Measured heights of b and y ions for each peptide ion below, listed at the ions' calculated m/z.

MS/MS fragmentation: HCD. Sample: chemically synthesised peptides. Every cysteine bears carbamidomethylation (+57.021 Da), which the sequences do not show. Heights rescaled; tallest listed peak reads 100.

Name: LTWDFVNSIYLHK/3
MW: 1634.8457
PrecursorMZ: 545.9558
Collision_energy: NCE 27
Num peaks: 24
147.113 6 y1+
215.139 37 b2+
284.172 12 y2+
337.205 2 y5++
380.721 2 y6++
397.256 9 y3+
437.743 6 y7++
487.277 5 y8++
516.245 4 b4+
560.319 30 y4+
560.811 18 y9++
618.325 28 y10++
663.314 5 b5+
673.403 10 y5+
711.364 100 y11++
745.377 3 b12++
760.435 19 y6+
761.888 45 y12++
762.382 41 b6+
874.478 38 y7+
963.457 1 b8+
973.547 16 y8+
1120.615 12 y9+
1235.642 12 y10+

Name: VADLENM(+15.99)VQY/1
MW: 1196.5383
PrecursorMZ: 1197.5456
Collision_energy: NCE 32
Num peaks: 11
171.113 6 b2+
286.140 54 b3+
310.140 18 y2+
399.224 13 b4+
409.208 8 y3+
528.266 28 b5+
556.244 5 y4+
642.309 44 b6+
670.286 11 y5+
789.345 100 b7+
888.413 18 b8+

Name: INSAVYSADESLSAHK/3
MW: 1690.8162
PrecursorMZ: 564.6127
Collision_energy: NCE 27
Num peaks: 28
147.113 13 y1+
228.134 52 b2+
284.172 11 y2+
315.166 11 b3+
321.682 3 y6++
355.209 5 y3+
386.203 7 b4+
442.241 22 y4+
443.717 7 y8++
479.235 10 y9++
485.272 6 b5+
522.751 24 y10++
555.325 13 y5+
604.283 100 y11++
642.357 26 y6+
648.335 4 b6+
653.817 61 y12++
689.336 30 y13++
732.852 85 y14++
771.400 20 y7+
789.873 55 y15++
886.427 35 y8+
921.431 2 b9+
957.464 29 y9+
1044.496 58 y10+
1207.559 49 y11+
1306.627 7 y12+
1377.664 2 y13+

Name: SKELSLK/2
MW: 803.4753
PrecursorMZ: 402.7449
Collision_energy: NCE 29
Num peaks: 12
147.113 48 y1+
216.134 22 b2+
260.197 19 y2+
345.177 10 b3+
347.229 25 y3+
359.229 20 y6++
458.261 6 b4+
460.313 23 y4+
545.293 8 b5+
589.356 100 y5+
658.377 4 b6+
717.451 5 y6+

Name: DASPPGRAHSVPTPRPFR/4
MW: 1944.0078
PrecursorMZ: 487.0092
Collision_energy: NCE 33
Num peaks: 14
175.119 5 y1+
187.071 20 b2+
274.103 4 b3+
419.240 9 y3+
435.751 6 y7++
485.285 1 y8++
493.276 5 y13+++
525.627 100 y14+++
528.801 4 y9++
557.978 96 y15+++
586.989 55 y16+++
632.849 3 y11++
787.937 2 y14++
870.494 3 y7+

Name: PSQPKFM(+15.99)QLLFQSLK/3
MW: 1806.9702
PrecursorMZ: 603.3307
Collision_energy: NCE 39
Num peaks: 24
147.113 100 y1+
185.092 43 b2+
260.197 43 y2+
313.151 35 b3+
343.187 4 b6++
347.229 73 y3+
410.203 6 b4+
416.705 4 b7++
475.287 35 y4+
480.734 8 b8++
537.276 20 b9++
538.298 8 b5+
593.818 5 b10++
622.356 79 y5+
667.352 10 b11++
685.367 6 b6+
699.894 9 y11++
735.440 63 y6+
748.421 24 y12++
832.402 4 b7+
848.524 28 y7+
976.583 18 y8+
1123.618 7 y9+
1270.686 7 y10+